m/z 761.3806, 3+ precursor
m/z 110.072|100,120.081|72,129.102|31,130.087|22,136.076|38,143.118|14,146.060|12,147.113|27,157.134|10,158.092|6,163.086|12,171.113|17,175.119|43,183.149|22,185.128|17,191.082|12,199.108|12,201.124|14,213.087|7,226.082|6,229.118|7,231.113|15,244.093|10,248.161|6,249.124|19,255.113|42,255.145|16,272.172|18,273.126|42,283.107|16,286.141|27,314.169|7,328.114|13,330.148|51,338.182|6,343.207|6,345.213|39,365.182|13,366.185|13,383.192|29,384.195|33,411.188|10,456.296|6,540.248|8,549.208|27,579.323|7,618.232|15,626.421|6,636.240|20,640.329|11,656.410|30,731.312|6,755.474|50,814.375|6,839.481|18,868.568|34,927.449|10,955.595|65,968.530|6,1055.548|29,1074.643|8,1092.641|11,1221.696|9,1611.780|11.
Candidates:
* [Formyl]-IMGLDLPDGGHLTHGFFTPTK (0.40)
Observed mass: 2281.120 Da
Ions assigned:
m/z 110.072|100 immonium H,120.081|72 immonium F,129.102|31 y(1)-18,130.087|22 y(1)-17,136.076|38 unassigned,143.118|14 unassigned,146.060|12 unassigned,147.113|27 y(1),157.134|10 unassigned,158.092|6 unassigned,163.086|12 unassigned,171.113|17 unassigned,175.119|43 unassigned,183.149|22 unassigned,185.128|17 unassigned,191.082|12 unassigned,199.108|12 unassigned,201.124|14 unassigned,213.087|7 unassigned,226.082|6 unassigned,229.118|7 unassigned,231.113|15 unassigned,244.093|10 unassigned,248.161|6 y(2),249.124|19 unassigned,255.113|42 b(2)-18,255.145|16 unassigned,272.172|18 unassigned,273.126|42 b(2),283.107|16 unassigned,286.141|27 int GLD,314.169|7 unassigned,328.114|13 unassigned,330.148|51 b(3),338.182|6 unassigned,343.207|6 unassigned,345.213|39 y(3),365.182|13 unassigned,366.185|13 unassigned,383.192|29 int LPDG,384.195|33 unassigned,411.188|10 unassigned,456.296|6 unassigned,540.248|8 b(5)-18,549.208|27 unassigned,579.323|7 unassigned,618.232|15 unassigned,626.421|6 unassigned,636.240|20 unassigned,640.329|11 unassigned,656.410|30 unassigned,731.312|6 unassigned,755.474|50 unassigned,814.375|6 unassigned,839.481|18 unassigned,868.568|34 unassigned,927.449|10 unassigned,955.595|65 unassigned,968.530|6 unassigned,1055.548|29 unassigned,1074.643|8 unassigned,1092.641|11 unassigned,1221.696|9 unassigned,1611.780|11 y(15).

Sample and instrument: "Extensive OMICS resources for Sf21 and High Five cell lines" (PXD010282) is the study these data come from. The study covers Spodoptera frugiperda and Trichoplusia ni. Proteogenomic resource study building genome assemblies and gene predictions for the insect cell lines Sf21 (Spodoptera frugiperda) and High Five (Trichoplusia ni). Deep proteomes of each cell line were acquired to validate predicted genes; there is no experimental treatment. Sample details: strain: Sf21; material: cells; extract: tryptic peptides, high pH reversed-phase prefractionated; method: MaxQuant Andromeda peak list, HCD FTMS. The proteins underwent trypsin digestion. Fragment peaks have been charge-reduced to 1+ wherever their charge could be determined.